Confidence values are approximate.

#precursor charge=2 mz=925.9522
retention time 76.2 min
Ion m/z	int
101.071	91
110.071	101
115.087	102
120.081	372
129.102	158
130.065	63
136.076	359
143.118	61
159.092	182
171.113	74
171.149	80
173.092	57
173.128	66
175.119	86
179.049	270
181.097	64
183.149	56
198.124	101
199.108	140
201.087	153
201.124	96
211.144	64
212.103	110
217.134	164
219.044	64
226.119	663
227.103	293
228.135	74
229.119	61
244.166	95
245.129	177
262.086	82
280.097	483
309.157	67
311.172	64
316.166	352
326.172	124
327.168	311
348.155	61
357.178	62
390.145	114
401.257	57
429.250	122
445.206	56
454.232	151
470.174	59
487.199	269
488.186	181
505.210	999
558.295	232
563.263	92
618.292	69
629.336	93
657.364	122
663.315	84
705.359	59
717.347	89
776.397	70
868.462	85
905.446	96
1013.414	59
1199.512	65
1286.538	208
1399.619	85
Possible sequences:
  AEFPFALEVQTLPQTC[+57.0215] [very high]
Mods: carbamidomethylation on C16 | Molecular formula: C84H127N19O26S | Matched intensity: 50% | Bonds covered: 10 of 15 | Protein match: Alpha-2-macroglobulin (LOC113922167, A0A6J2D0A8) | Residues: 1338-1353 | Species: Zalophus californianus | Measured neutral mass: 1849.890 Da | Peptide ends: one end was not made by the enzyme
Explained peaks: immonium Q (101.071), immonium F (120.081), a2+ (173.092), y1+ (179.049), b2+ (201.087), y2-H2O+ (262.086), y2+ (280.097), PQT-H2O internal (309.157), PFA internal (316.166), PQT internal (327.168), b3+ (348.155), EVQ internal (357.178), y3-H2O+ (390.145), PFAL internal (429.250), b4+ (445.206), y4-H2O+ (487.199), y4-NH3+ (488.186), y4+ (505.210), PFALE internal (558.295), y5+ (618.292), PFALEV internal (657.364), b6+ (663.315), b7+ (776.397), b8+ (905.446)

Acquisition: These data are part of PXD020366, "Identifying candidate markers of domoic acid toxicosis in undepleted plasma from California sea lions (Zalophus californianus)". organism=Zalophus californianus. The sample: material: plasma, undepleted. The enzyme used for digestion was trypsin. For these measurements the instrument was Orbitrap Fusion Lumos.